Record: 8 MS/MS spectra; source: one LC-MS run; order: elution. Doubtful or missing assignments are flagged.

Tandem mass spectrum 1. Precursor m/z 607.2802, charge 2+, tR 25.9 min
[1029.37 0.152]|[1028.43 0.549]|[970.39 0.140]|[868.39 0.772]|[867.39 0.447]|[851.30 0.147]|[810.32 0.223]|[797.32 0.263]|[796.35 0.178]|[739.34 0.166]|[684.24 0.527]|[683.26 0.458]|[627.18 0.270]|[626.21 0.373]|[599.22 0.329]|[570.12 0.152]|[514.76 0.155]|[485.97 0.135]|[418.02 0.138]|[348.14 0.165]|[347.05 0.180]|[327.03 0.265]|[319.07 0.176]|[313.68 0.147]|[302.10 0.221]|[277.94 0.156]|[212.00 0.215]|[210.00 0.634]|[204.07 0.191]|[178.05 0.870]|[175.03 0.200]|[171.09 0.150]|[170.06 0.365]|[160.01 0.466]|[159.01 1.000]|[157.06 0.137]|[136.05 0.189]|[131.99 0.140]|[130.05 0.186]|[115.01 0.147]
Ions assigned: 157.06 -> y1-H2O, 175.03 -> y1, 313.68 -> y4++, 319.07 -> a2, 347.05 -> b2, 418.02 -> b3, 570.12 -> b5-H2O, 599.22 -> precursor-NH3++, 626.21 -> y4, 683.26 -> y5, 796.35 -> y6, 867.39 -> y7
Peptide matches:
1. WC[+57.0215]AIGH[+57.0215]QER 0.55
2. WC[+57.0215]AIGHQE[+57.0215]R 0.20
3. anything else 0.25

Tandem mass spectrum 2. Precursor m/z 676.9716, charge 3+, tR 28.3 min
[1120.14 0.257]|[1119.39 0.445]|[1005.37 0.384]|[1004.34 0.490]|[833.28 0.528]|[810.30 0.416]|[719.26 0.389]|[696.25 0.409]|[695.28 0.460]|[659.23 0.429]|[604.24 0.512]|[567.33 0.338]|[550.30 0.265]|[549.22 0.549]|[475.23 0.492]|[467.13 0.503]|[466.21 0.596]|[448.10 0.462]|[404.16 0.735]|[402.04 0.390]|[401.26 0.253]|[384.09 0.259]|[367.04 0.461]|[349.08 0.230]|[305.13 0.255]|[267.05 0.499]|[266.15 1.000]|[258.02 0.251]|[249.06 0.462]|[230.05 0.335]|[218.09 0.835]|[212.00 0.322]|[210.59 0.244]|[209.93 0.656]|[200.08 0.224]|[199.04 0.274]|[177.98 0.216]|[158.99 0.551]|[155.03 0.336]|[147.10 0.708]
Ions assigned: 147.10 -> y1, 158.99 -> W immonium, 218.09 -> y2, 249.06 -> b2-NH3, 266.15 -> b2, 349.08 -> b3-H2O, 367.04 -> b3, 404.16 -> y3, 466.21 -> b4, 475.23 -> y4, 549.22 -> b5-H2O, 550.30 -> b5-H2O iso1, 567.33 -> b5, 604.24 -> y5, 695.28 -> b6, 719.26 -> y6, 833.28 -> y7, 1004.34 -> y9, 1005.37 -> y9 iso1, 1119.39 -> y10
Peptide matches:
1. HQTVTQNTN[+0.9840]GNNDEAWAK 0.70
2. HQTVTQN[+0.9840]TNGNNDEAWAK 0.15
3. HQTVTQNTNGN[+0.9840]NDEAWAK 0.10

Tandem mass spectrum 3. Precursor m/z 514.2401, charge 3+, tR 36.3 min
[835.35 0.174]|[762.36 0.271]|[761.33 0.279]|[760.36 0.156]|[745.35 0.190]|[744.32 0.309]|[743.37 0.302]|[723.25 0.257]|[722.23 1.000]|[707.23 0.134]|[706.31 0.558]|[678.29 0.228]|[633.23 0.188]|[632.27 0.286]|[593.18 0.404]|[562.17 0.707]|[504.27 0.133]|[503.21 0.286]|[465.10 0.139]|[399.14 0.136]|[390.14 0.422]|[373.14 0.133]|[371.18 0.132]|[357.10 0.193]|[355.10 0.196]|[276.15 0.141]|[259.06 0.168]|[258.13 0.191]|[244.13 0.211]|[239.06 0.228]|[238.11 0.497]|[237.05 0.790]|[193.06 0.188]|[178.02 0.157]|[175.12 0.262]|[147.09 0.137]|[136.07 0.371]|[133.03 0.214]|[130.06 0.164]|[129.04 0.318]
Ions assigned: 136.07 -> Y immonium, 175.12 -> y1, 244.13 -> b2, 258.13 -> y2-H2O, 276.15 -> y2, 373.14 -> y3-NH3, 390.14 -> y3, 562.17 -> y5, 593.18 -> b4, 678.29 -> a5, 706.31 -> b5, 707.23 -> b5 iso1, 722.23 -> y6, 723.25 -> y6 iso1, 835.35 -> y7
Peptide matches:
1. KDYE[+57.0215]LLC[+57.0215]GDNTR 0.60
2. KD[+57.0215]YELLC[+57.0215]GDNTR 0.10
3. anything else 0.30

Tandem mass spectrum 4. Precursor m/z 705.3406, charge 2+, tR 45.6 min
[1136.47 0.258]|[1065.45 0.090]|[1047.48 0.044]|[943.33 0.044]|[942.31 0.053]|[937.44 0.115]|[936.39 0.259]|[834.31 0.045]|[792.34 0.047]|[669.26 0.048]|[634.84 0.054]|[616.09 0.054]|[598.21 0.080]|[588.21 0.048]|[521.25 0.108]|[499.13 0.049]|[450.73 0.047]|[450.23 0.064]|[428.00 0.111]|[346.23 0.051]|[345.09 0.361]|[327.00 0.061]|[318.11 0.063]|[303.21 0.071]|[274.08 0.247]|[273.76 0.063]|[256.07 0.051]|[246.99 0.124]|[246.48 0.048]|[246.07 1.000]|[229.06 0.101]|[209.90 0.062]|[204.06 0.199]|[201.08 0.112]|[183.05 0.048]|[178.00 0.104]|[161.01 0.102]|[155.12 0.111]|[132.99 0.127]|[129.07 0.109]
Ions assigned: none made
Peptide matches: no confident match

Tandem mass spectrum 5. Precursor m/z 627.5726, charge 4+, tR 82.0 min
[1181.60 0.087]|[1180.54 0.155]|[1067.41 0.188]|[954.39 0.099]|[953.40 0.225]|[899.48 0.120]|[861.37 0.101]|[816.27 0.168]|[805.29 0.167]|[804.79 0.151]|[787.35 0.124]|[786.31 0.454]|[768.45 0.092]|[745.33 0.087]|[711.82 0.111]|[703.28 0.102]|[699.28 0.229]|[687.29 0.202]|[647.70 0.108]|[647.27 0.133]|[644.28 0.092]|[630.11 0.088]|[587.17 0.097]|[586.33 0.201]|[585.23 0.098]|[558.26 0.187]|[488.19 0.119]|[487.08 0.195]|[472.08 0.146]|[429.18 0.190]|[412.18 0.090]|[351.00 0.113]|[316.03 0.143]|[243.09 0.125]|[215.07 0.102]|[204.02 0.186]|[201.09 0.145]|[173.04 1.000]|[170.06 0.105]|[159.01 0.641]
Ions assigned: 159.01 -> W immonium, 173.04 -> a2, 201.09 -> b2, 204.02 -> y2, 351.00 -> y3, 488.19 -> y4, 647.27 -> y11++, 687.29 -> b7, 711.82 -> y12++ or b13-H2O++, 745.33 -> y6, 786.31 -> b8, 787.35 -> b8 iso1, 805.29 -> y13++, 816.27 -> y7, 861.37 -> y14++, 899.48 -> b9, 953.40 -> y8, 954.39 -> y8 iso1, 1067.41 -> y9, 1180.54 -> y10, 1181.60 -> y10 iso1
Peptide matches:
1. TVGGKEDVIWELLNHAQEHFGK 0.90
Modified residues: none
Monoisotopic mass: 2506.2605 Da

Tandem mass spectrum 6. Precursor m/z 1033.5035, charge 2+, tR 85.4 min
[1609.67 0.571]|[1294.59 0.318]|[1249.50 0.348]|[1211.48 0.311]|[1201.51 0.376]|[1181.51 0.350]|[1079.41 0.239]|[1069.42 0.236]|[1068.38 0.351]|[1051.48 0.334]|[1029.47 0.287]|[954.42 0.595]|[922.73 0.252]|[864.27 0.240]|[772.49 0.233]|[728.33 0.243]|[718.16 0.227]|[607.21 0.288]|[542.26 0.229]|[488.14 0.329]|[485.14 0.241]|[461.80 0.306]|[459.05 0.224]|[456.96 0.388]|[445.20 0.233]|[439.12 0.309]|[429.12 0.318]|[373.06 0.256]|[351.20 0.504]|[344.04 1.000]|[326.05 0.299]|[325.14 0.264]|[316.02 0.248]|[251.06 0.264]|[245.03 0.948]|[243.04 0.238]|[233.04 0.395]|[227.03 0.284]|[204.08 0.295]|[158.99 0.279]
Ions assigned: 158.99 -> W immonium, 204.08 -> y2, 227.03 -> b2-H2O, 245.03 -> b2, 316.02 -> a3, 326.05 -> b3-H2O, 344.04 -> b3, 351.20 -> y3, 429.12 -> a4, 439.12 -> b4-H2O, 456.96 -> b4, 488.14 -> y4, 728.33 -> y6-H2O, 954.42 -> y8, 1068.38 -> y9, 1069.42 -> y9 iso1, 1181.51 -> y10, 1249.50 -> b10, 1294.59 -> y11, 1609.67 -> y13
Peptide matches:
1. EDVIWELLNHAQ[+0.9840]EHFGK 0.90
Modified residues: deamidation on Q12
Monoisotopic mass: 2064.9905 Da

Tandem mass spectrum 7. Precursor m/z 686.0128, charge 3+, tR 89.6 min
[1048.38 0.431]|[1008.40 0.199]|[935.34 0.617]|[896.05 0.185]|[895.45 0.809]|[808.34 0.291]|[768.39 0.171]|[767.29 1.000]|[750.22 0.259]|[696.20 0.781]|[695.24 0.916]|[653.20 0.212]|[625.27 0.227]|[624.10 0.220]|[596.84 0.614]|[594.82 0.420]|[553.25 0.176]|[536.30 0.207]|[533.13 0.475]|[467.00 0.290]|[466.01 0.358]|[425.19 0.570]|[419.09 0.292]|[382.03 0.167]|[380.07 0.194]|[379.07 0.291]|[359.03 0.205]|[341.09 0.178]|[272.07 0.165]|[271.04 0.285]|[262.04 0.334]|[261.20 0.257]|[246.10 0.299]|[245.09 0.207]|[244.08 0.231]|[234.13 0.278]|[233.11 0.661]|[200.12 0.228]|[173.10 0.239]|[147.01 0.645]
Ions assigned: 147.01 -> y1, 244.08 -> y2-H2O, 262.04 -> y2, 425.19 -> y3, 533.13 -> b4, 553.25 -> y4, 596.84 -> y11++, 624.10 -> y5, 625.27 -> b11++, 695.24 -> y6, 750.22 -> b6-NH3, 767.29 -> b6, 768.39 -> b6 iso1, 808.34 -> y7, 895.45 -> y8, 935.34 -> b8, 1008.40 -> y9, 1048.38 -> b9
Peptide matches:
1. [+43.0058]-NPFMYAPAILSLAAQYDK 0.55
2. anything else 0.45

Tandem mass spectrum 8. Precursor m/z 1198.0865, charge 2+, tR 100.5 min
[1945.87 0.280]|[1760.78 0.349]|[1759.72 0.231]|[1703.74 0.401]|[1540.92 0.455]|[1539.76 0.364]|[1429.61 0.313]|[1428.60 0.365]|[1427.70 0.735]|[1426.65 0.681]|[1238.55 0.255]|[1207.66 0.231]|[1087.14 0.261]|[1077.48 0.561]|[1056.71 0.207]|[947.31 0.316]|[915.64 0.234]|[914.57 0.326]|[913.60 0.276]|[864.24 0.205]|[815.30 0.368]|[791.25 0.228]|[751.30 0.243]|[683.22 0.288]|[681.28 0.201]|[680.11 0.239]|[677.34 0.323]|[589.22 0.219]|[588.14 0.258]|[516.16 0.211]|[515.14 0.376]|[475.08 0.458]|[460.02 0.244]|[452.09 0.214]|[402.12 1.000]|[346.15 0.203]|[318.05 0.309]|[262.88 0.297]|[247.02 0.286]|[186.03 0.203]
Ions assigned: 247.02 -> b2, 402.12 -> y3, 815.30 -> y7, 914.57 -> y8, 915.64 -> y8 iso1, 1077.48 -> y9, 1426.65 -> y12, 1427.70 -> y12 iso1, 1539.76 -> y13
Peptide matches:
1. MDFE[+57.0215]LYLGYEYVTALQNLR 0.25
2. anything else 0.75

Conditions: The digest was prepared with trypsin. Note that fragmentation was by HCD. Fragment tolerance: 0.5 m/z.